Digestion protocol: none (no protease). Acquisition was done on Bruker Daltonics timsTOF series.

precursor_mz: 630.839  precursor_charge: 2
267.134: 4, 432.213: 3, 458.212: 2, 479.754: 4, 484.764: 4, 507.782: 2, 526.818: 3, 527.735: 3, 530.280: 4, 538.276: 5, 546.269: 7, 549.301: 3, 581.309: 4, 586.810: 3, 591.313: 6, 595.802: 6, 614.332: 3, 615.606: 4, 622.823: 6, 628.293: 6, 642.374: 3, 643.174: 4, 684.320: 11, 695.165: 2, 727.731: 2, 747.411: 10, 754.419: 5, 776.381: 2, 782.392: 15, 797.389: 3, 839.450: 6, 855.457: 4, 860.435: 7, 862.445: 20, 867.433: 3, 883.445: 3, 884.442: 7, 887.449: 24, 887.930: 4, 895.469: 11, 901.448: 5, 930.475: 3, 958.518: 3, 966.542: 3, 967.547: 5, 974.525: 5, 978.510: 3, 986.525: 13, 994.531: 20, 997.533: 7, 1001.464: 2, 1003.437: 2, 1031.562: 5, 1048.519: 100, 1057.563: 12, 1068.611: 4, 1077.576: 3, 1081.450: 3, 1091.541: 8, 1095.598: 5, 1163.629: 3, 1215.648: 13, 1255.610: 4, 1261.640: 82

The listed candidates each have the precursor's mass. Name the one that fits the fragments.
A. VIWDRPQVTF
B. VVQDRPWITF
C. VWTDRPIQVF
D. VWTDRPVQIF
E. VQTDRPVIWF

VIWDRPQVTF, listed as A. Matches among the b and y ions: 9 for A, 4 for B, 2 for C, 2 for D and 2 for E.

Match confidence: confident, 99%
Fragment ions: y2 = 267.13; int. WDR = 458.21; y9++ = 581.31; y5 = 591.31; y6 = 747.41; y7 = 862.45; b7 = 895.47; a8 = 966.54; b8 = 994.53; y8 = 1048.52; b9-H2O = 1077.58; b9 = 1095.60
Another precursor seems to contribute: AVWDRMKVAW [z=2] - b7 = 887.45; b8 = 986.53; b9 = 1057.56; y8 = 1091.54